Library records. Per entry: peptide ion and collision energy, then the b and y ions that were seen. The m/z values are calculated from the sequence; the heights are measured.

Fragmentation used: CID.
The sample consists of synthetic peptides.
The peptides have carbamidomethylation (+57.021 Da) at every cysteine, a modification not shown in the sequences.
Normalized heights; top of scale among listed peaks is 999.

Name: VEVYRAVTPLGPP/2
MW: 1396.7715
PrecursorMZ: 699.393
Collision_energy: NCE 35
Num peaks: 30
213.123 74 y2
229.118 10 b2
270.145 80 y3
328.187 20 b3
383.229 11 y4
409.232 4 b7++
454.272 1 y9++
480.282 784 y5
491.250 8 b4
508.282 5 b9++
535.803 6 y10++
564.824 4 b10++
581.329 841 y6
585.338 59 y11++
593.335 62 b11++
641.861 941 b12++
647.351 77 b5
649.859 20 y12++
680.398 50 y7
718.388 27 b6
751.435 45 y8
817.457 897 b7
907.536 27 y9
918.504 999 b8
1015.557 6 b9
1070.599 25 y10
1128.641 164 b10
1169.668 21 y11
1185.663 321 b11
1282.715 7 b12

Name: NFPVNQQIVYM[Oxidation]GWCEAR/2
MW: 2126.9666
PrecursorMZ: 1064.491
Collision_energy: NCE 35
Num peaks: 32
359.171 7 b3
375.199 11 y3
458.240 6 b4
535.229 51 y4
572.283 10 b5
594.252 2 y9++
700.341 13 b6
721.309 21 y5
778.330 115 y6
828.400 20 b7
835.874 19 y13++
885.409 3 y14++
925.365 160 y7
933.935 999 y15++
941.484 54 b8
1007.469 78 y16++
1040.552 71 b9
1088.429 290 y8
1187.497 200 y9
1203.616 25 b10
1300.581 86 y10
1350.651 33 b11
1407.673 8 b12
1428.640 85 y11
1556.698 45 y12
1593.752 30 b13
1670.741 57 y13
1753.782 8 b14
1769.810 5 y14
1866.863 23 y15
1882.825 7 b15
1953.862 12 b16

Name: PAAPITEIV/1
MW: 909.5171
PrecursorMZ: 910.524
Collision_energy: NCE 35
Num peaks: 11
337.187 19 b4
360.213 1 y3
450.271 152 b5
461.261 17 y4
551.319 97 b6
574.345 1 y5
671.397 529 y6
680.361 556 b7
742.435 161 y7
793.445 999 b8
813.472 3 y8

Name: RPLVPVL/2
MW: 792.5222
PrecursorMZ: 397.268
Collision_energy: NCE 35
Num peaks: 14
132.102 238 y1
231.170 3 y2
233.660 2 b4++
254.161 47 b2
282.187 450 b5++
328.223 725 y3
331.721 281 b6++
367.245 13 b3
427.292 12 y4
466.314 854 b4
540.376 26 y5
563.366 9 b5
637.428 1 y6
662.435 999 b6

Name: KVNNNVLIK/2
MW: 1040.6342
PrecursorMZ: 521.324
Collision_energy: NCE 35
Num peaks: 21
147.113 23 y1
228.171 37 b2
260.197 122 y2
335.188 18 b6++
342.214 10 b3
350.721 3 y6++
373.281 64 y3
391.730 46 b7++
407.743 39 y7++
448.272 135 b8++
456.257 57 b4
457.277 174 y8++
472.349 55 y4
570.299 45 b5
586.392 54 y5
669.368 109 b6
700.435 102 y6
782.452 338 b7
814.478 426 y7
895.536 999 b8
913.547 492 y8

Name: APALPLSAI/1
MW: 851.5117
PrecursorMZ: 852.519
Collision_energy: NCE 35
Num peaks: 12
240.134 2 b3
290.171 22 y3
353.218 55 b4
403.255 7 y4
450.271 39 b5
500.308 999 y5
563.355 190 b6
613.392 179 y6
650.387 209 b7
684.429 11 y7
721.424 564 b8
781.482 29 y8

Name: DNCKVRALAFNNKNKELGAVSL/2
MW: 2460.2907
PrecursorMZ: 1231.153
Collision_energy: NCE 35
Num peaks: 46
389.239 1 y4
390.108 4 b3
446.261 1 y5
518.203 5 b4
559.345 16 y6
617.271 24 b5
645.325 3 b11++
688.388 9 y7
702.346 3 b12++
717.391 2 y13++
766.394 19 b13++
773.372 41 b6
809.452 3 y15++
816.483 72 y8
823.415 21 b14++
844.409 42 b7
887.462 61 b15++
923.021 8 y17++
930.525 82 y9
951.984 92 b16++
957.493 179 b8
972.555 15 y18++
1008.526 265 b17++
1028.531 225 b9
1037.036 125 b18++
1058.620 65 y10
1072.555 293 b19++
1116.618 88 y20++
1122.089 999 b20++
1165.605 519 b21++
1172.663 60 y11
1173.639 849 y21++
1175.599 164 b10
1286.706 87 y12
1289.642 98 b11
1403.685 81 b12
1433.775 75 y13
1504.812 73 y14
1531.780 182 b13
1617.896 20 y15
1645.823 60 b14
1688.933 24 y16
1773.918 91 b15
1845.034 27 y17
1902.960 44 b16
1944.103 11 y18

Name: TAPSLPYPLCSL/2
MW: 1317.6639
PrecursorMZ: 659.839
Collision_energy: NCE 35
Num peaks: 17
219.134 10 y2
270.145 4 b3
357.177 47 b4
379.165 27 y3
470.261 446 b5
492.249 42 y4
567.314 93 b6
589.301 999 y5
730.377 918 b7
752.365 55 y6
827.430 61 b8
849.417 955 y7
940.514 117 b9
962.502 112 y8
1049.534 142 y9
1100.544 86 b10
1187.577 32 b11

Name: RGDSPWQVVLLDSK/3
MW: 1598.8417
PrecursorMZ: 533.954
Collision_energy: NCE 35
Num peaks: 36
175.090 3 y3++
208.598 1 b4++
214.130 1 b2
231.632 1 y4++
234.145 66 y2
257.124 17 b5++
288.174 6 y5++
329.157 16 b3
337.708 80 y6++
349.172 285 y3
350.164 466 b6++
387.242 106 y7++
414.193 472 b7++
416.189 65 b4
451.271 133 y8++
462.256 403 y4
513.262 999 b9++
544.311 2 y9++
569.804 462 b10++
575.340 466 y5
592.837 4 y10++
626.346 282 b11++
636.353 2 y11++
674.408 480 y6
683.859 94 b12++
699.321 116 b6
722.378 2 y13++
727.375 57 b13++
773.477 384 y7
827.379 155 b7
901.535 76 y8
926.448 97 b8
1025.516 33 b9
1087.615 2 y9
1138.600 9 b10
1251.684 1 b11